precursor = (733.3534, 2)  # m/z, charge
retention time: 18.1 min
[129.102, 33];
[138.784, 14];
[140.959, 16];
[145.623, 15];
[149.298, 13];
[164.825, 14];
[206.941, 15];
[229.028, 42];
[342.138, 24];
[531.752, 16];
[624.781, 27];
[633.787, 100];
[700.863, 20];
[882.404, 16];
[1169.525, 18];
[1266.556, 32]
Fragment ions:
342.14  y3
882.40  y8
1169.53  y11
1266.56  y12
633.79  y12++
624.78  y12-H2O++
Rank 1: KAPGTEGQQQVHGE
Reliability: fairly confident
Modified residues: none; Elemental formula: C60H96N20O23; Calculated monoisotopic mass: 1464.6957 Da; Precursor error: -2.4 ppm; Explained intensity: 52%; Protein match: Protein lifeguard 2 (FAIM2, Q9BWQ8); Residues: 11-24; Taxon: Homo sapiens; Precursor neutral mass: 1464.692 Da; Order taken from the database: K1-A2, G4-E6, G7-V11, H12-E14

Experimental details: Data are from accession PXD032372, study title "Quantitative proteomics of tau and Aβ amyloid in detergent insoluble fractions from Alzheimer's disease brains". The sample comes from Homo sapiens. Sample details: material: frontal cortex; clinical group: Alzheimer's disease. Proteolytic enzyme: Lys-N. The instrument was Orbitrap Eclipse, and the fragmentation method was HCD.